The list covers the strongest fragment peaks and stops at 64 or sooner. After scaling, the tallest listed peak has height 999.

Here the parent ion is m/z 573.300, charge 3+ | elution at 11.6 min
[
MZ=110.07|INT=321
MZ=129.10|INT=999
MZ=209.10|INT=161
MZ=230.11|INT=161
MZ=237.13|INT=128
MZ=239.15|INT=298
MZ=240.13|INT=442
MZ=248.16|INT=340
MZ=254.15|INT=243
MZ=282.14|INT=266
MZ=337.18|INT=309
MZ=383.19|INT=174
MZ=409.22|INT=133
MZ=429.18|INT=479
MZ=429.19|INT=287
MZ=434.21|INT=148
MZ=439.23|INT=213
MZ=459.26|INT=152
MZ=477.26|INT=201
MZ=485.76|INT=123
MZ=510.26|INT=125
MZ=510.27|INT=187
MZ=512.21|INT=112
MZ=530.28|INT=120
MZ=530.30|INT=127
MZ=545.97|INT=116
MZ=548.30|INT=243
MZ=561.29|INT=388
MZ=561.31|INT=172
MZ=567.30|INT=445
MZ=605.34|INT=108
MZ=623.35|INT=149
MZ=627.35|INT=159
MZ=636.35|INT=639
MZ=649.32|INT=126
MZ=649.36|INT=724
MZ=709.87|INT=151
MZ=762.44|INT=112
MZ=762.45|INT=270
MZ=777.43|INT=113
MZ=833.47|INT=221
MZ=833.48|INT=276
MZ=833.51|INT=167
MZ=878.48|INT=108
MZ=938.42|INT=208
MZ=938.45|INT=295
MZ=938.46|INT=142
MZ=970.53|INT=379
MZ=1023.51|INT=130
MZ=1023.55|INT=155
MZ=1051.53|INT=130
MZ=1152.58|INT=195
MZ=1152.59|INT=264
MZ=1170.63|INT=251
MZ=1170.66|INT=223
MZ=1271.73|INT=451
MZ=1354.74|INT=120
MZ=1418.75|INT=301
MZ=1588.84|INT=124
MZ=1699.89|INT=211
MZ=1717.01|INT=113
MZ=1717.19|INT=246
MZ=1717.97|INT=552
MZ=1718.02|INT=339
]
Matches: {"EGLM[Oxidation]TTVHAITATQKT": "firm, 99%"}
PTMs: oxidation on M4
Monoisotopic mass: 1716.8716 Da
Intensity explained: 52%
Bond coverage: 11 of 15
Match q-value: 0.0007
Source protein: Glyceraldehyde-3-phosphate dehydrogenase (GAPDH, P04406)
Residues: 172-187
Taxon: Homo sapiens
Neutral mass: 1716.878 Da
Peak identities:
649.36 y(6)+
636.35 y(12)++
429.18 b(4)-H2O+
1271.73 y(12)+
567.30 precursor-H2O+++
970.53 y(9)+
248.16 y(2)+
110.07 imm H
1418.75 y(13)+
938.45 b(9)-H2O+
282.14 b(3)-H2O+
548.30 y(5)+
1170.66 y(11)+
833.47 y(8)+
439.23 int(TTVH)
477.26 y(4)+
1152.58 b(11)-H2O+
383.19 b(4)-CH4SO+
209.10 int(HA)
230.11 int(TQ)
627.35 y(12)-H2O++
459.26 y(4)-H2O+
709.87 y(13)++
434.21 b(8)-H2O++
409.22 int(TVHA)
1051.53 b(10)-H2O+
237.13 int(VH)
530.30 y(5)-H2O+
1588.84 y(15)+
485.76 y(9)++
530.28 y(15)+++
1354.74 y(13)-CH4SO+
762.44 y(7)+

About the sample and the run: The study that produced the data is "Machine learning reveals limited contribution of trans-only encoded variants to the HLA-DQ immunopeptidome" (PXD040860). Sample from Homo sapiens. Experimental condition: run type: fraction series; strain: IHW09060; material: HLA-homozygous B lymphoblastoid cells; medium: RPMI with 15% fetal bovine serum and sodium pyruvate; extract: HLA-DQ-bound peptides (SPVL3 antibody affinity eluate); fraction: RP-HPLC fraction 21. Digestion protocol: none (no protease). Instrument: TripleTOF 5600.